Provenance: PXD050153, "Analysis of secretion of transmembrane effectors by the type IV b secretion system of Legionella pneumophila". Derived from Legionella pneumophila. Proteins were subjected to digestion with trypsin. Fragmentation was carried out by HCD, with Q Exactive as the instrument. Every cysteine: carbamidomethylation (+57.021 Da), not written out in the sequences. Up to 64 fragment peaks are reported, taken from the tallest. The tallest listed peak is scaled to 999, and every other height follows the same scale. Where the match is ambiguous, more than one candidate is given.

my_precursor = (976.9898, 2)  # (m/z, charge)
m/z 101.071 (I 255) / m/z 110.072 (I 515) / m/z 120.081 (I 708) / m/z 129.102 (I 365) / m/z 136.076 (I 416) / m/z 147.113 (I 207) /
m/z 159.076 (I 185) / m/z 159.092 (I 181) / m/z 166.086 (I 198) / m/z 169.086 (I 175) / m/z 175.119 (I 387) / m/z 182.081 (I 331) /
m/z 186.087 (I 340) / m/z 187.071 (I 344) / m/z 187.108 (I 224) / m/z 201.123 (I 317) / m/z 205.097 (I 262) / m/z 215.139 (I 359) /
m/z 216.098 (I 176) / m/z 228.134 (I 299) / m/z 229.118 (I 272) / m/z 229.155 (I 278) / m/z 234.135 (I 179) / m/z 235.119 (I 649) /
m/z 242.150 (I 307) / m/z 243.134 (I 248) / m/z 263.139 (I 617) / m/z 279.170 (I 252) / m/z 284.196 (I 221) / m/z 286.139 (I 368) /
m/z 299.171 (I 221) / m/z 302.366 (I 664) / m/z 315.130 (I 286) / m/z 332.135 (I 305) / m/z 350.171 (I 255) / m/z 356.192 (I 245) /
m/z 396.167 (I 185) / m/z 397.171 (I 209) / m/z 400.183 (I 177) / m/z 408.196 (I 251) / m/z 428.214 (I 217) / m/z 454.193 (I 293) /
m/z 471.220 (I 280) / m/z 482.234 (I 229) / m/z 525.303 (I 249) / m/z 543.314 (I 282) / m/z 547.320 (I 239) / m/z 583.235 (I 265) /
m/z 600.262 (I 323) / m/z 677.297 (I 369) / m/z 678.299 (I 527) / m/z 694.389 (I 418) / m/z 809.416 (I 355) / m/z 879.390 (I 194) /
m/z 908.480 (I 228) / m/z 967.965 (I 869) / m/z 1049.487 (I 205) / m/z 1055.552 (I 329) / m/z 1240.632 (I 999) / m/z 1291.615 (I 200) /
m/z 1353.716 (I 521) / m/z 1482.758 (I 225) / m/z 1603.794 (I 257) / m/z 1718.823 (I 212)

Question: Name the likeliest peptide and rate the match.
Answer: DAVNAELGQFVDFSANKK
Confidence in the match: near certain, 99%

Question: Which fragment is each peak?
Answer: {"147.11": "y(1)", "547.32": "y(5)", "694.39": "y(6)", "809.42": "y(7)", "908.48": "y(8)", "1055.55": "y(9)", "1240.63": "y(11)", "1353.72": "y(12)", "1482.76": "y(13)", "187.07": "b(2)", "286.14": "b(3)", "400.18": "b(4)", "471.22": "b(5)", "600.26": "b(6)", "129.10": "y(1)-H2O", "454.19": "b(5)-NH3", "583.24": "b(6)-NH3", "159.08": "a(2)", "299.17": "internal LGQ", "315.13": "internal NAE", "356.19": "internal AVNA", "428.21": "internal NAEL", "101.07": "immonium Q", "120.08": "immonium F"}

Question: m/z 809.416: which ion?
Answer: Peak m/z 809.416 -> y(7): the last 7 residues (DFSANKK), charge 1+.

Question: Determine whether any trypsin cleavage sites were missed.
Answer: 1 missed, following K17.